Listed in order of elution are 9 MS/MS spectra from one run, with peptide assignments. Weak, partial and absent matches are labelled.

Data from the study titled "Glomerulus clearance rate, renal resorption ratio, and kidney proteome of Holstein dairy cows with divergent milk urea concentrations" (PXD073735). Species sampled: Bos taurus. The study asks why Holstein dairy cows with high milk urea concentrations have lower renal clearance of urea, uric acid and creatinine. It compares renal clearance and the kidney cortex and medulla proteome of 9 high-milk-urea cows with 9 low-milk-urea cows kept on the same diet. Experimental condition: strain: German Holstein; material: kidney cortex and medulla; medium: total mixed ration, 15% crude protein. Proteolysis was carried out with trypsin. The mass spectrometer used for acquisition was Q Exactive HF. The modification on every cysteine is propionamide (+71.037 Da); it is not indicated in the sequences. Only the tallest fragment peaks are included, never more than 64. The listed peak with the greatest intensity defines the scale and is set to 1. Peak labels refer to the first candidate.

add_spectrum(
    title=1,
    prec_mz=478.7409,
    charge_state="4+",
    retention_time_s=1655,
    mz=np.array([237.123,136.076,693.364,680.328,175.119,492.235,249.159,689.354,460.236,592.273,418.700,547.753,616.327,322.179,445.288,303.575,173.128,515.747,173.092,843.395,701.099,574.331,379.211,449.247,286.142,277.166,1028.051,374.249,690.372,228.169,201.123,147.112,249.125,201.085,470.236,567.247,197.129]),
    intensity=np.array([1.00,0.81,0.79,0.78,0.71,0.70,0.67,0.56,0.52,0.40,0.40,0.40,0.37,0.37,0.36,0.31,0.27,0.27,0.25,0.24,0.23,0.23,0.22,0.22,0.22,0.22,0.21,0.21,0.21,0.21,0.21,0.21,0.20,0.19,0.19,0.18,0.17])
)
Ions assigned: 175.119 y1 +R, 374.249 y3 +AK, 445.288 y4 +A, 574.331 y5 +E, 689.354 y6 +D, 418.700 y7++ +M[Oxidation], 492.235 y8++ +F, 592.273 y10++ +AE, 228.169 b2 +VK, 460.236 y8-CH4SO++, 547.753 y9-H2O++
Best match: VKEIQEAEFM[Oxidation]DEAAKR at M+2 (confidence 99%)

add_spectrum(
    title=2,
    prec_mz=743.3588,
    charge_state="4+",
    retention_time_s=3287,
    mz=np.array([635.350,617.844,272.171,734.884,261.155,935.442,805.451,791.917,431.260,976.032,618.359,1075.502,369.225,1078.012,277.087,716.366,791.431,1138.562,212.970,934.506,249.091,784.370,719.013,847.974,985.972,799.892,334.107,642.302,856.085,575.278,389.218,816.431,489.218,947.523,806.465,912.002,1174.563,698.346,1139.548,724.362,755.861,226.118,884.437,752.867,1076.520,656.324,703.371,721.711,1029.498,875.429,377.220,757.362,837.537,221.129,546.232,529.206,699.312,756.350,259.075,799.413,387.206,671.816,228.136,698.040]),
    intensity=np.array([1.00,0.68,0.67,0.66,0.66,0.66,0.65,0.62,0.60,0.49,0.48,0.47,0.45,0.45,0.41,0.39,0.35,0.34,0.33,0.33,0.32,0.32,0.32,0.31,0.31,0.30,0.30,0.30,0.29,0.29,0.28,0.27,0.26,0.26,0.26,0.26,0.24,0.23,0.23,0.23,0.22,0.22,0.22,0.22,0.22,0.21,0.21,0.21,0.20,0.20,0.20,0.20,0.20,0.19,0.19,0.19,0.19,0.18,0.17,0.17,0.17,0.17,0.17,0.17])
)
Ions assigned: 389.218 y3 +VDR, 575.278 y5 +AD, 703.371 y6 +K, 875.429 y8 +GD, 1075.502 y10 +AE, 1174.563 y11 +V, 656.324 y12++ +H, 799.892 y14++ +IC, 935.442 y17++ +GDV, 985.972 y18++ +T, 1029.498 y19++ +S, 1078.012 y20++ +P, 719.013 y20+++, 856.085 y24+++, 816.431 b7, 387.206 b3-H2O, 799.413 b7-NH3, 734.884 b14-NH3++, 377.220 a3
Best match: [Formyl]-KTFPTVNPSTGDVICHVAEGDKADVDR (confidence 40%); else K[Formyl]TFPTVNPSTGDVICHVAEGDKADVDR (confidence 30%)

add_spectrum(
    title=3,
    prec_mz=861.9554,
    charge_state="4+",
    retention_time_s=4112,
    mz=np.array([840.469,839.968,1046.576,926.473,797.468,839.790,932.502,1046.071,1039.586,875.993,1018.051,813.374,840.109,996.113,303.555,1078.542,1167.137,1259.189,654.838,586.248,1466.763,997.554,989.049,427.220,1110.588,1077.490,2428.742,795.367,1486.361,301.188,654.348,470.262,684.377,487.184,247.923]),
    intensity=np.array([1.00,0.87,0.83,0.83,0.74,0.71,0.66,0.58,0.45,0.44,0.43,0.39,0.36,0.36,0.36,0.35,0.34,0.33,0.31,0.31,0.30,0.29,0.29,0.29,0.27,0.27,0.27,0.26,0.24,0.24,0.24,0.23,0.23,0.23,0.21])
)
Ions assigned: 301.188 y3 +GPK, 997.554 y10, 839.968 y16++, 932.502 y18++ +NA, 989.049 y19++ +L, 1046.071 y21++ +GG, 1110.588 y22++ +E, 1167.137 y23++ +L, 1259.189 y25++ +PS, 839.790 y25+++, 586.248 b7, 813.374 b9 +VQ, 926.473 b10 +L, 795.367 b9-H2O, 427.220 internal-PSLE, 470.262 internal-EVQL, 840.469 y16++ isotope, 1046.576 y21++ isotope
Best match: VDGGGAEVQLPSLEGGLNAPDVKLEGPDVSLKGPK at M+2 (confidence 90%)

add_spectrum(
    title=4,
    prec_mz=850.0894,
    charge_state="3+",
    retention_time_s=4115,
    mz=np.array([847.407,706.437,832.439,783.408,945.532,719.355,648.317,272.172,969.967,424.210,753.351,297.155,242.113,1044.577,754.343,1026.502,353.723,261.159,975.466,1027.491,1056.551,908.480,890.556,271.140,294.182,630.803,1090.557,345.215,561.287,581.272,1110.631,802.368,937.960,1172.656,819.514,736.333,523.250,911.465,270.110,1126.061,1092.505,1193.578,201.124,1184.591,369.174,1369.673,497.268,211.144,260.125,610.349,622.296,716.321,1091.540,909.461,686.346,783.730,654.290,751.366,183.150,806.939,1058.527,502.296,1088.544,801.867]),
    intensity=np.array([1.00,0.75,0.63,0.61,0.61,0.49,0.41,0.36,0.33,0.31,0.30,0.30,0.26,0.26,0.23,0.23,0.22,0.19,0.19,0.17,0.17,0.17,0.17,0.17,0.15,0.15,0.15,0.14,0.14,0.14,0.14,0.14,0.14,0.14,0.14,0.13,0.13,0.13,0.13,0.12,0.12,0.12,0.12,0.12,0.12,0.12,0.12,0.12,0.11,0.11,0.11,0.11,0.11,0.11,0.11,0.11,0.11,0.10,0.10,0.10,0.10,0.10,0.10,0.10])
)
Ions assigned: 622.296 y6, 847.407 y9 +PGA, 424.210 y9++, 975.466 y10 +Q, 1088.544 y11 +L, 969.967 y19++, 1026.502 y20++ +L, 1126.061 y22++ +AQ, 201.124 b2 +LS, 497.268 b5 +PAQ, 610.349 b6 +L, 783.408 y9-CH4SO, 911.465 y10-CH4SO, 937.960 y19-CH4SO++, 271.140 internal-VGN, 297.155 internal-PAQ
Best match: LSPAQLGDICVGNVLQPGAGATM[Oxidation]AR, carrying a sodium ion in place of a proton (+21.982 Da) at an undetermined site (confidence 40%)

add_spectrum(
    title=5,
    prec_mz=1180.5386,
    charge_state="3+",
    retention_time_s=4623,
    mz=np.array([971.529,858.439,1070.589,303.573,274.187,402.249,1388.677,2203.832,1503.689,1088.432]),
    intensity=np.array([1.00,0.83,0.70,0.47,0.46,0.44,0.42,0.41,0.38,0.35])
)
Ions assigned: 274.187 y2 +VR, 402.249 y3 +Q, 858.439 y7, 971.529 y8 +L, 1070.589 y9 +V, 1503.689 b15-H2O
Best match: GSDSAM[Oxidation]DSNVDLTIVEDEEEESVVLEQAQQVR at M+2 (confidence 50%); else GSDSAM[Oxidation]DSN[Deamidated]VDLTIVEDEEEESVVLEQAQQVR at M+1 (confidence 5%)

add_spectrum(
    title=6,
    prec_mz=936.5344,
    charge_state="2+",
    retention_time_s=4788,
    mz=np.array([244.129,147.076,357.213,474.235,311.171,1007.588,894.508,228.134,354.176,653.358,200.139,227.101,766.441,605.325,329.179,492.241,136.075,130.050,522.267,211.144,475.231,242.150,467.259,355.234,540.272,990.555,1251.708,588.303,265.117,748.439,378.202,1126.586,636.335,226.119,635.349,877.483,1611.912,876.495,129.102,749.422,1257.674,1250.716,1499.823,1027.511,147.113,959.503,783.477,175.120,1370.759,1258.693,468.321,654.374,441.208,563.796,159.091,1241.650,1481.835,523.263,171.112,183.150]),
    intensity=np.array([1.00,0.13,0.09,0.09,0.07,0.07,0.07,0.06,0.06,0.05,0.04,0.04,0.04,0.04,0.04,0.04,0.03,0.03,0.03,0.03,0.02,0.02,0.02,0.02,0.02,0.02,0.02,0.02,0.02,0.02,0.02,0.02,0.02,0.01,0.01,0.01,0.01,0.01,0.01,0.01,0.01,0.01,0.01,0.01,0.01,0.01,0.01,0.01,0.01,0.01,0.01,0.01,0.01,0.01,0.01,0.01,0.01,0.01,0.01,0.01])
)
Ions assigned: 147.113 y1 +K, 522.267 y4 +NNF, 635.349 y5 +I, 748.439 y6 +L, 990.555 y8 +EI, 242.150 b2 +QL, 129.102 y1-H2O, 1611.912 y13-H2O
Best match: QLNVNRREILINNFK at M+1 (confidence 90%)

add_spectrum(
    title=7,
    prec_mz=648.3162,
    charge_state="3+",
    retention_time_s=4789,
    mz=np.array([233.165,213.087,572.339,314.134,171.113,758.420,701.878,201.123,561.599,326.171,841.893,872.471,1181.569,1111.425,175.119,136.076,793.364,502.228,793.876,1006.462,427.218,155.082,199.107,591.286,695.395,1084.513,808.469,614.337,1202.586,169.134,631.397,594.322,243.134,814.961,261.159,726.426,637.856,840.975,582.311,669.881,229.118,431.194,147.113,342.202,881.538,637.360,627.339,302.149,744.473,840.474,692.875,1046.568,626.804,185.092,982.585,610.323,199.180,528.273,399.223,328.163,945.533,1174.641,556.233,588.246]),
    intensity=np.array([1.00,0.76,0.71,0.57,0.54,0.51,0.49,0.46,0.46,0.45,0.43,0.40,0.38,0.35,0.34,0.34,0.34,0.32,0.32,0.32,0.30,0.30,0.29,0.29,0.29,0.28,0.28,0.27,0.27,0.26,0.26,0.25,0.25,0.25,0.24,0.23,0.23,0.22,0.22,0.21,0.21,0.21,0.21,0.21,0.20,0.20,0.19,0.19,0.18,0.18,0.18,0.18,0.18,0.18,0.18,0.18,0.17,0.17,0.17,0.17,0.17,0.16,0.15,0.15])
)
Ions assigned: 147.113 y1 +K, 572.339 y5, 1084.513 y9, 1181.569 y10 +P, 591.286 y10++, 626.804 y11++ +A, 793.364 y14++ +GFE, 841.893 y15++ +P, 561.599 y15+++, 261.159 b2 +FL, 233.165 a2, 302.149 internal-PGF, 431.194 internal-PGFE, 502.228 internal-PGFEA
Best match: FLPGFEAPPFMDPQLSK with a sodium ion in place of a proton (+21.982 Da) (unlocalised) (confidence 40%)

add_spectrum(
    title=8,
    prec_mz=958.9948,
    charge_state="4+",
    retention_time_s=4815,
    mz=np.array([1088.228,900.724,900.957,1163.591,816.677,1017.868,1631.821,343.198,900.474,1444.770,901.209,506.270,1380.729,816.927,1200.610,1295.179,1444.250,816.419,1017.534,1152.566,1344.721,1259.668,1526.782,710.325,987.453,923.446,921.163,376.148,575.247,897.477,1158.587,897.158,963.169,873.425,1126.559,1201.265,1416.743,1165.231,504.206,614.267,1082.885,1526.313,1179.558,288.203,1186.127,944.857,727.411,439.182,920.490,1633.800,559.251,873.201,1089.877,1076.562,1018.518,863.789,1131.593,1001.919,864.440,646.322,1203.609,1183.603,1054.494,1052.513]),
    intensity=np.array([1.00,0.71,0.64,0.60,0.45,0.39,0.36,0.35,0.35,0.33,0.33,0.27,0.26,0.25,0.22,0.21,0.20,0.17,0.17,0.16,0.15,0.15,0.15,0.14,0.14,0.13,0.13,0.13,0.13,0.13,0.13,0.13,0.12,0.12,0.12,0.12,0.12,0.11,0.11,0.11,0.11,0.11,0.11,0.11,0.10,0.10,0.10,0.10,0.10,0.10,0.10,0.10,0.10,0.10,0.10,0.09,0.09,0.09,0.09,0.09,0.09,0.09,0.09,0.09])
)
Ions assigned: 727.411 y7, 1186.127 y21++, 1259.668 y22++ +F, 1295.179 y23++ +A, 863.789 y23+++, 1344.721 y24++ +V, 920.490 y25+++ +A, 1444.250 y27++ +GA, 963.169 y27+++, 1017.534 y28+++ +Y, 1631.821 y30++ +PD, 1088.228 y30+++, 1163.591 y32+++ +PE, 343.198 b3 +TLQ, 1200.610 b33+++, 1054.494 b10-H2O, 1158.587 b21-H2O++, 376.148 internal-PDY, 439.182 internal-PEPD, 504.206 internal-PDYGA, 575.247 internal-PDYGAA, 1017.868 y28+++ isotope
Best match: TLQPEPDYGAAVAFFEERALQLGLGCQKVEVAPGR at M+2 (confidence 90%)

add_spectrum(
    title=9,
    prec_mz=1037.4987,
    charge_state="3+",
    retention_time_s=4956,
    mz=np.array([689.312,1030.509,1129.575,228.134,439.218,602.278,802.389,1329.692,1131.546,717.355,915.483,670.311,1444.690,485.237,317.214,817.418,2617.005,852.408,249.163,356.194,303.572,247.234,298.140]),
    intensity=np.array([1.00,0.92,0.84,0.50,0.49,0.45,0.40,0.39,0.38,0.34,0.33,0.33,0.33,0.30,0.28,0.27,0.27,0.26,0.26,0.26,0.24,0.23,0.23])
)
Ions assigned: 439.218 y3 +YEK, 602.278 y4 +Y, 689.312 y5 +S, 802.389 y6 +I, 915.483 y7 +L, 1030.509 y8 +D, 1129.575 y9 +V, 1329.692 y11 +SL, 228.134 b2 +VQ, 356.194 b3 +Q, 485.237 b4 +E, 670.311 b6 +GQ, 852.408 b8-H2O
Best match: VQQEGQTVM[Oxidation]LGNSEFDSLVDLISYYEK at M+2 (confidence 90%)